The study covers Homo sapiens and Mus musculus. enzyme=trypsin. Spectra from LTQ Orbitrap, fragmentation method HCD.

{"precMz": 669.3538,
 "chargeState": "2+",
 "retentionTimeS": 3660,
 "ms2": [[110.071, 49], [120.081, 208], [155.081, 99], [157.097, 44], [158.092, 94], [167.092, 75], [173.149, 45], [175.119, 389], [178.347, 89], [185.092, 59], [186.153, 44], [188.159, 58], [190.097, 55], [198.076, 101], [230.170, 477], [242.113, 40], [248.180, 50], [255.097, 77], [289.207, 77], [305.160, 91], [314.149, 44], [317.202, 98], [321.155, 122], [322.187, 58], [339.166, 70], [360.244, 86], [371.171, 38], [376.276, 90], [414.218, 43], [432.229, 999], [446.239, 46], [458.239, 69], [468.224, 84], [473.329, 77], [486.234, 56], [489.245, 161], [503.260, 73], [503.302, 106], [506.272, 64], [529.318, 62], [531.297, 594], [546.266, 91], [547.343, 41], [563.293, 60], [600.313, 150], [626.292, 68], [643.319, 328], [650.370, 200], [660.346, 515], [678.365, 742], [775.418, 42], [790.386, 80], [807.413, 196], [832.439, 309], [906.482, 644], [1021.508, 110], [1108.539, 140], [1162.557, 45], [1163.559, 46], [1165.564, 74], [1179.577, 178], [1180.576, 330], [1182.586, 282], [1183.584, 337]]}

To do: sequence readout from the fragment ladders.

The precursor ion at m/z 669.3538 carries charge 2+, so its neutral mass is 1336.693 Da.

y ions: C-terminus first, starting mass water plus a proton (19.018):
y1 175.119: +156.101 = R
y2 322.187: +147.068 = F
y4 506.272: +184.085 = possibly P + S
y5 563.293: +57.021 = G
y6 660.346: +97.053 = P
y7 807.413: +147.067 = F
y8 906.482: +99.069 = V
y9 1021.508: +115.026 = D
Taking the last y ion from MH+ leaves 316.19 = S with the terminal +229.16

Take a proton (1.007) as the start and read the b series from the N-terminus:
b1 317.202: +316.195 = S with the terminal +229.16
b2 432.229: +115.027 = D
b3 531.297: +99.068 = V
b4 678.365: +147.068 = F
b5 775.418: +97.053 = P
b6 832.439: +57.021 = G

From these steps alone: (+229.16)-SDVFPG[gap 184.085]FR.

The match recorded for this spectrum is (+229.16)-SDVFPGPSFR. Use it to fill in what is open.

184.085 = PS (calculated 184.085)
Total: 1336.698 Da calculated, 1336.693 Da from the precursor.

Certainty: 99%
Peak identities:
- imm(F), 120.081
- int(PG), 155.081
- int(PS-28), 157.097
- y1-17, 158.092
- y1, 175.119
- int(PS), 185.092
- tag ion, 230.170
- int(GPS), 242.113
- a1, 289.207
- y2-17, 305.160
- b1, 317.202
- y2, 322.187
- int(PGPS), 339.166
- b2-18, 414.218
- b2, 432.229
- int(PGPSF), 486.234
- y4-17, 489.245
- a3, 503.302
- y4, 506.272
- b3, 531.297
- y5-17, 546.266
- y5, 563.293
- y6-17, 643.319
- a4, 650.370
- y6, 660.346
- b4, 678.365
- b5, 775.418
- y7-17, 790.386
- y7, 807.413
- b6, 832.439
- y8, 906.482
- y9, 1021.508